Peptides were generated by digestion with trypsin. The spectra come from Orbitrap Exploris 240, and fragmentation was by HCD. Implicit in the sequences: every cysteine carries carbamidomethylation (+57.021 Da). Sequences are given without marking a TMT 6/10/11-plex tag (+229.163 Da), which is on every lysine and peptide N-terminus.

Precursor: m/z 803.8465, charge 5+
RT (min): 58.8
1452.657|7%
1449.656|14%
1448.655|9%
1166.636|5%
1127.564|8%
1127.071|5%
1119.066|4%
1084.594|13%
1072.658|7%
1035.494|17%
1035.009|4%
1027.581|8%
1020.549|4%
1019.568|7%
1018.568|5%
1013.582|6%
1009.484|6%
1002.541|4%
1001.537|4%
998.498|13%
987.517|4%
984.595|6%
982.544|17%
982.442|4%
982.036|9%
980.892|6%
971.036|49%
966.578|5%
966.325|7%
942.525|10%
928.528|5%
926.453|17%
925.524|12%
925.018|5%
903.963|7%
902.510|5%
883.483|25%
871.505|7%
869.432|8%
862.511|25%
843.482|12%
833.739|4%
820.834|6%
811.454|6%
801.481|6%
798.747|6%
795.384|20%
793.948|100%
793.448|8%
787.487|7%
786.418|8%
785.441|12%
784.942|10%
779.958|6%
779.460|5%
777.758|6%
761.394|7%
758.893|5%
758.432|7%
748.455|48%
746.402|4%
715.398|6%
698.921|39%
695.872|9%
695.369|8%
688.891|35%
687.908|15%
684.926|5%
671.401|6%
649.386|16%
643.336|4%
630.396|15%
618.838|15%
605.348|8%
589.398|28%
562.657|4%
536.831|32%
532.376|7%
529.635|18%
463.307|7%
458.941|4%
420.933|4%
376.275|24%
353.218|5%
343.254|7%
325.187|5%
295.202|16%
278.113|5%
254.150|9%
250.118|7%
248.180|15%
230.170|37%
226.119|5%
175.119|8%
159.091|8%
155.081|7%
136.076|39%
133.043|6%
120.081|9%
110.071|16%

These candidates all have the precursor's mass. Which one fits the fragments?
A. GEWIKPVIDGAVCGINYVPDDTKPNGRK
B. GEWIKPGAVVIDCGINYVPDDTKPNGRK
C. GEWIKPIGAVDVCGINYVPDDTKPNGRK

B. How many b and y ions match? 13 for A, 16 for B and 13 for C.

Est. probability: 90%
Annotation: {"971.036": "b14++", "748.455": "b10++", "698.921": "b9++", "136.076": "Imm-Y", "230.170": "tag ion", "536.831": "b5++", "589.398": "y3", "862.511": "b12++", "376.275": "y1", "295.202": "y3++", "649.386": "b8++", "1084.594": "b16++", "785.441": "y10-NH3++ iso1", "942.525": "b13++", "784.942": "y10-NH3++", "159.091": "Imm-W", "786.418": "internal PDDTK", "793.448": "y10++", "1027.581": "b15++", "532.376": "y2", "1072.658": "b5", "133.043": "Imm-C(cam)", "715.398": "b4", "1018.568": "b15-H2O++", "226.119": "internal PGA", "325.187": "internal PGAV"}